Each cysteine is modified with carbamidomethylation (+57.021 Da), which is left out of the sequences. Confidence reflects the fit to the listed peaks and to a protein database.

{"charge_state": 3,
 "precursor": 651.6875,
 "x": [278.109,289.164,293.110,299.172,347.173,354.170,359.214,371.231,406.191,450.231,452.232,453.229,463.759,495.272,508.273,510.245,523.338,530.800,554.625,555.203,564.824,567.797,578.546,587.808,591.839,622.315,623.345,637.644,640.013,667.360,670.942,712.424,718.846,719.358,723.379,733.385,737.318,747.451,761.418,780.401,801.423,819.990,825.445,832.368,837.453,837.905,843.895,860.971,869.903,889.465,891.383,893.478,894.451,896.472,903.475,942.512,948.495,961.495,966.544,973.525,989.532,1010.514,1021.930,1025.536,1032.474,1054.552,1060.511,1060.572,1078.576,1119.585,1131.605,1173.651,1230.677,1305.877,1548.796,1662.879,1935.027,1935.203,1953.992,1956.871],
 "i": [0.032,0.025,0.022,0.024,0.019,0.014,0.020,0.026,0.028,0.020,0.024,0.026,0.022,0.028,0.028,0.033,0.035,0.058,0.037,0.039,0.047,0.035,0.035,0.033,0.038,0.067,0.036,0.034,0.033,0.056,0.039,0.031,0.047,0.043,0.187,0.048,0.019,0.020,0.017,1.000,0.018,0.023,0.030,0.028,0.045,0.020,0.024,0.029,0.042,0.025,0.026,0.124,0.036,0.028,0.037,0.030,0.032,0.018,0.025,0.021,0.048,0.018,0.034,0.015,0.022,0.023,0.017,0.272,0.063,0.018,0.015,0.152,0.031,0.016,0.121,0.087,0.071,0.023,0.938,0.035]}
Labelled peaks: {"y2 +NR": 289.164, "y3 +Y": 452.232, "y5 +GK[hydroxyisobutyryl]": 723.379, "y6 +G": 780.401, "y7 +L": 893.478, "y9 +NA": 1078.576, "b3 +LKE": 371.231, "b6 +VLE": 712.424, "b8 +YN": 989.532, "b8^2+": 495.272, "b9 +A": 1060.572, "b10 +L": 1173.651, "b11 +G": 1230.677, "y12-18^2+": 733.385, "internal NAL": 299.172}
Sequences that fit: {"LKEVLEYNALGGK[hydroxyisobutyryl]YNR": "90%"}
Modified residues: hydroxyisobutyrylation on K13
Chemical formula: C88H141N23O27
Matched intensity: 41%
Bond coverage: 9 of 15
From protein: Farnesyl pyrophosphate synthase (Fdps, Q920E5)
Stretches of unproven order: L1-E3, V4-E6, G12-K13, N15-R16

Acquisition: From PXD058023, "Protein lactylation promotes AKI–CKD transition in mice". The biological material was derived from Mus musculus. Conditions of this sample: material: kidney. Digestion protease: trypsin. Run on timsTOF Pro. Charge deconvolution was applied to those fragments whose charge was readable.